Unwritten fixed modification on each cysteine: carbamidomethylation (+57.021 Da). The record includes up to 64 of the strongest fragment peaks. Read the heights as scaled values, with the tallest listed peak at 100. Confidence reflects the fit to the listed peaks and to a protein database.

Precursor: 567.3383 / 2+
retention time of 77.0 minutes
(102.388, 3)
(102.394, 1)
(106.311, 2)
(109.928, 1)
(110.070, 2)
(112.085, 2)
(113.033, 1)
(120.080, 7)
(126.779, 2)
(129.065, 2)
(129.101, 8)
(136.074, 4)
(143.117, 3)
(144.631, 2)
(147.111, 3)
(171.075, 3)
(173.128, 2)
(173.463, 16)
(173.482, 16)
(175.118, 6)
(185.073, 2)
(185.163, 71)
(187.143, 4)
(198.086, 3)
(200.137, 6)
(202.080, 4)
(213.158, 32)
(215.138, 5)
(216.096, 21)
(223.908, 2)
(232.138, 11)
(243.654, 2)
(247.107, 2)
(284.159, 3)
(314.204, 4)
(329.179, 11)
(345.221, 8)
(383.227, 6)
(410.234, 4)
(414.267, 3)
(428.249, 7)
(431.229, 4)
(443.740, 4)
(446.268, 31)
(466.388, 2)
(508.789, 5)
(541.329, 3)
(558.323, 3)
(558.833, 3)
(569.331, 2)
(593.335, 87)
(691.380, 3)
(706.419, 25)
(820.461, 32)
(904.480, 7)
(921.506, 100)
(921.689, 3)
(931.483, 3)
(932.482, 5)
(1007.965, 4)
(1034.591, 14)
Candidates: {"VLTNIFTIGR": 0.99}
Elemental formula: C52H88N14O14
Calculated mass: 1132.6604 Da
Precursor error: +1.4 ppm
Bond coverage: 9 of 9
Organism: Labeo rohita
Order not shown by the fragments: none
Fragment assignments:
y1+ 175.12
y2+ 232.14
y3+ 345.22
y4+ 446.27
y5+ 593.34
y6+ 706.42
y7+ 820.46
y8+ 921.51
y9+ 1034.59
b2+ 213.16
b3+ 314.20
b4+ 428.25
b5+ 541.33
y8-NH3+ 904.48
y9-H2O++ 508.79
b4-H2O+ 410.23
a2+ 185.16
p-H2O++ 558.32
internal-LT-CO 187.14
internal-TN-H2O 198.09
internal-LT 215.14
internal-TN 216.10
internal-LTN 329.18
imm(R-NH3) 112.09
imm(F) 120.08

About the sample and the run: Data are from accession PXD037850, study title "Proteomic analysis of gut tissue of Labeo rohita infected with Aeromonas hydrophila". Taxonomy: Labeo rohita. Recorded for this sample: material: intestine tissue; treatment: vehicle (PBS injection); time: 48 hours post infection. Cleaved with trypsin. How were the spectra acquired? On Orbitrap Fusion, using HCD.